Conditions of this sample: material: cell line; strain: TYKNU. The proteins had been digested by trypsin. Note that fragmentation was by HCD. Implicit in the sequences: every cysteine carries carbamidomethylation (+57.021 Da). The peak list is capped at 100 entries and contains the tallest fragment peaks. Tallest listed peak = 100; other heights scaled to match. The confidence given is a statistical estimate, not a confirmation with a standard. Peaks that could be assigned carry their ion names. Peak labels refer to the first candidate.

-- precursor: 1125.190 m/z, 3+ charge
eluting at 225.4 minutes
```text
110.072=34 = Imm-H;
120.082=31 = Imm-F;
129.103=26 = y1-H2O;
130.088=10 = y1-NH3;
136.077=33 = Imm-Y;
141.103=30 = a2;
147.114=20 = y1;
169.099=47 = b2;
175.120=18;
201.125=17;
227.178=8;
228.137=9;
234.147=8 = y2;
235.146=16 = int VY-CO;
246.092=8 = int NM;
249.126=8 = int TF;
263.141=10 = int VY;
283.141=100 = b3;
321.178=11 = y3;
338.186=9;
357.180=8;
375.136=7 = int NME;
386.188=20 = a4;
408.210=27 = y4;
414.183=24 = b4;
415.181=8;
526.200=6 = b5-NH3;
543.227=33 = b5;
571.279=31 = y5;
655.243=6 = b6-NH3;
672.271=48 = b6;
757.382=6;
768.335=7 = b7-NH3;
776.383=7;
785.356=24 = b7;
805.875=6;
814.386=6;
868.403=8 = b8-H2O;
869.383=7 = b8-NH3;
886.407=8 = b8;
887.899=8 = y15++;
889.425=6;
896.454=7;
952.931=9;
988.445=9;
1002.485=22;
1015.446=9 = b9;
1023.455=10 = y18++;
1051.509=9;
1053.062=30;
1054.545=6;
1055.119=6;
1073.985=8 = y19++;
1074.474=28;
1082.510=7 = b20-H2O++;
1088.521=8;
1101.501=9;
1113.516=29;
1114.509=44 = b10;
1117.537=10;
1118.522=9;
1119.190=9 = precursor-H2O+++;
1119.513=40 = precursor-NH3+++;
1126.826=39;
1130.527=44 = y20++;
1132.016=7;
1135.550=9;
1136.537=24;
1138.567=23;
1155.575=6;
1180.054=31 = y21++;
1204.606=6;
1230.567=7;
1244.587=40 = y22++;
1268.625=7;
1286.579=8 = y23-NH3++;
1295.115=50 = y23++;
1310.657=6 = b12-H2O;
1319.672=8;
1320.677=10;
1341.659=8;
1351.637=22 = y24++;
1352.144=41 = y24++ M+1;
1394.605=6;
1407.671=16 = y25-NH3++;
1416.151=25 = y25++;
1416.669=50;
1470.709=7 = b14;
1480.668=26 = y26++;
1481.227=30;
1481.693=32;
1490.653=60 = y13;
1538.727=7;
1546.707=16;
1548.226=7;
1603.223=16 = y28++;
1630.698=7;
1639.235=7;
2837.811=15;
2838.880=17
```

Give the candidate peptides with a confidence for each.
  PANMEELTEVITAAEFHPNSCNTFVYSSSK: 0.99

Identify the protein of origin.
Serine/threonine-protein phosphatase 2A 55 kDa regulatory subunit B alpha isoform (PPP2R2A, P63151), residues 219 to 248.

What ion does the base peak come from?
m/z 283.141 is due to b3, that is, the first 3 residues (PAN), charge 1+.

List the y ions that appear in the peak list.
y1, y2, y3, y4, y5, y13, y15, y18, y19, y20, y21, y22, y23, y24, y25, y26 and y28.